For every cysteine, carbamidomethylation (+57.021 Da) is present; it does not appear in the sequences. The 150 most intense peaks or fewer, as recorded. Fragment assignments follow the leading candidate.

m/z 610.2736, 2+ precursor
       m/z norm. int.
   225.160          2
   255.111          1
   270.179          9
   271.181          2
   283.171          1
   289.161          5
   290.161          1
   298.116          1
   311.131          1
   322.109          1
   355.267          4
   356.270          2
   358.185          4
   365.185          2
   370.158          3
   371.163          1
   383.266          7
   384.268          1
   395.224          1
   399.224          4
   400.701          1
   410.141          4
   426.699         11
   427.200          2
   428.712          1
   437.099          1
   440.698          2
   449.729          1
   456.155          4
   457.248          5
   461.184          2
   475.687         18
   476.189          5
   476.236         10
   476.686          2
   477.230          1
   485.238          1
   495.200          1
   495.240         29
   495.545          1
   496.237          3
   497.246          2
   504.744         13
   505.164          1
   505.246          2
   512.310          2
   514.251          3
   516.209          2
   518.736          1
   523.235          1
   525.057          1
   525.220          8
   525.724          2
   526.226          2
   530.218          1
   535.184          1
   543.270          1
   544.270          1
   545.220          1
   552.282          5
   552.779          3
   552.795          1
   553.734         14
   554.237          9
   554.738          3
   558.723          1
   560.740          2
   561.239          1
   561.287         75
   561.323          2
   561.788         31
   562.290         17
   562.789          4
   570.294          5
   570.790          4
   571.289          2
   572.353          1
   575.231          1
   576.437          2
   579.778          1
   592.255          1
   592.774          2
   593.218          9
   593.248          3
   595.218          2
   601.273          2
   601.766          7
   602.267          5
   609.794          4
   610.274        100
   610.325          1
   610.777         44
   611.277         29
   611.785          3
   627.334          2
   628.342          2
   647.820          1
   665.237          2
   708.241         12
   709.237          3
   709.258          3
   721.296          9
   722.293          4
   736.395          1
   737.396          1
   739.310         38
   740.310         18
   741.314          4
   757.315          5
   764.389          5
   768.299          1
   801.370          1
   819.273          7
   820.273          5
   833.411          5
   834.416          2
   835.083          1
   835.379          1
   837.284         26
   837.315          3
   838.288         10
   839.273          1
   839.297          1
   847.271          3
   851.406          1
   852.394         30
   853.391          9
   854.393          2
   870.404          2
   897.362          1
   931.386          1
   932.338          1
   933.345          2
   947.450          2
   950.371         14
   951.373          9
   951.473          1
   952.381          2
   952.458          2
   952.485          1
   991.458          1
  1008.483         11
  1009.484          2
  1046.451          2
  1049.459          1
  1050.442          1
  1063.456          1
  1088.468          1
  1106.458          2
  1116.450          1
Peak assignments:
- 270.179: b3
- 271.181: b3+i
- 289.161: y2
- 290.161: y2+i
- 355.267: a4
- 356.270: a4+i
- 358.185: y3-98
- 370.158: y6-98^2
- 383.266: b4
- 384.268: b4+i
- 399.224: GVIE internal
- 410.141: y6-18^2
- 426.699: y7-98^2
- 427.200: y7-98^2+i
- 456.155: y3
- 475.687: y7^2
- 476.189: y7^2+i
- 476.236: y8-98^2
- 495.240: y4-98
- 504.744: y9-98^2
- 505.246: y9-98^2+i
- 512.310: b5
- 516.209: y8-18^2
- 525.220: y8^2
- 525.724: y8^2+i
- 526.226: y8^2+2i
- 545.220: y9-17^2
- 553.734: y9^2
- 554.237: y9^2+i
- 554.738: y9^2+2i
- 561.287: precursor-98^2
- 561.788: precursor-98^2+i
- 562.290: precursor-98^2+2i
- 562.789: precursor-98^2+3i
- 593.218: y4
- 601.273: precursor-18^2
- 601.766: precursor-17^2
- 602.267: precursor-17^2+i
- 610.274: precursor^2
- 610.777: precursor^2+i
- 611.277: precursor^2+2i
- 627.334: b6
- 708.241: y5
- 736.395: a7
- 739.310: y6-98
- 740.310: y6-98+i
- 741.314: y6-98+2i
- 764.389: b7
- 819.273: y6-18
- 820.273: y6-18+i
- 833.411: b8-98
- 834.416: b8-98+i
- 837.284: y6
- 838.288: y6+i
- 839.297: y6+2i
- 852.394: y7-98
- 853.391: y7-98+i
- 854.393: y7-98+2i
- 931.386: b8
- 933.345: y7-17
- 947.450: b9-98
- 950.371: y7
- 951.373: y7+i
- 951.473: y8-98
- 952.381: y7+2i
- 1008.483: y9-98
- 1009.484: y9-98+i
- 1106.458: y9
Assignment: LGVIEDHS[+79.9663]NR
Match probability: 99%
Other contenders: none close
Mods: phosphorylation on S8
Molecular formula: C47H79N16O20P
Monoisotopic mass: 1218.5394 Da
Intensity explained: 82%
Bond coverage: 8 of 9
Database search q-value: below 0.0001
Neutral mass: 1218.533 Da
Residues the ladder does not order: N9-R10

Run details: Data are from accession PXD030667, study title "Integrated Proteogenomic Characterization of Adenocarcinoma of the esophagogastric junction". This one is from Homo sapiens. Cleavage enzyme: trypsin. The experiment used autoflex as its mass spectrometer.